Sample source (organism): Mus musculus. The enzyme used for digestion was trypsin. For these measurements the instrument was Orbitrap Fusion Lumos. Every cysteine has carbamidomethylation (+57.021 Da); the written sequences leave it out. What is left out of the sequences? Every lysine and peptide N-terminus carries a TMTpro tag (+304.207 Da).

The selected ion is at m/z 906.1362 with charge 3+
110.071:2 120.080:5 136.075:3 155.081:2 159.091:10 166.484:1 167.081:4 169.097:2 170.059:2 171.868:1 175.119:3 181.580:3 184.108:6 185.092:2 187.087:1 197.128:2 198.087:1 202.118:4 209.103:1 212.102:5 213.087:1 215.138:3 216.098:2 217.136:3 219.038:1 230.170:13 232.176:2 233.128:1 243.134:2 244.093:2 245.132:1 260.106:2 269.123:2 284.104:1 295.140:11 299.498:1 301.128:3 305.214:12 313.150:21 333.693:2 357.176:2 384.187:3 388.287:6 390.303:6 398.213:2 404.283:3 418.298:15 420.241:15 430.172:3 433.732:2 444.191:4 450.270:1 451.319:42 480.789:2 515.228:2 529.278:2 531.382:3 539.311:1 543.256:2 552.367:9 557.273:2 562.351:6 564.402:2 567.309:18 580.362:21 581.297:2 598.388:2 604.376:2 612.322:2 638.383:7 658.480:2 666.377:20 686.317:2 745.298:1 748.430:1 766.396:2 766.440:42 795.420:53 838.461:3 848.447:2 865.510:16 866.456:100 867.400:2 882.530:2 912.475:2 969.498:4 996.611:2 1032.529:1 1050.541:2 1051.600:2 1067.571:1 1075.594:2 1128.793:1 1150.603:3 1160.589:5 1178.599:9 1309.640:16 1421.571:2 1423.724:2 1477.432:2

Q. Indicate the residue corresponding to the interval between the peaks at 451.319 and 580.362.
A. A difference of 129.043 is observed; it matches glutamate (E), residue mass 129.043.

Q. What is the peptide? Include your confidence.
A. DFVEAPSQMLENWVWEK
Confidence in the match: secure
Other contenders: none in contention

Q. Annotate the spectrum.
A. 120.080 is immonium F; 159.091 is immonium W; 167.081 is int PS-H2O; 169.097 is int AP; 185.092 is int PS; 198.087 is int SQ-H2O; 215.138 is int LE-CO; 216.098 is int SQ; 217.136 is int ML-CO; 243.134 is int LE; 244.093 is int EN; 245.132 is int ML; 260.106 is int QM; 295.140 is int PSQ-H2O; 301.128 is int NW; 305.214 is cleaved tag; 313.150 is int PSQ; 357.176 is int LEN; 384.187 is int APSQ; 420.241 is b(1); 430.172 is int ENW; 444.191 is int PSQM; 451.319 is y(1); 539.311 is a(2); 543.256 is int LENW; 557.273 is int PSQML; 562.351 is y(2)-H2O; 567.309 is b(2); 580.362 is y(2); 638.383 is a(3); 666.377 is b(3); 686.317 is int PSQMLE; 748.430 is y(3)-H2O; 766.396 is y(16)+++; 766.440 is y(3); 795.420 is b(4); 838.461 is a(5); 848.447 is b(5)-H2O; 865.510 is y(4); 866.456 is b(5); 1032.529 is b(7)-H2O; 1050.541 is b(7); 1150.603 is a(8); 1160.589 is b(8)-H2O; 1178.599 is b(8); 1309.640 is b(9)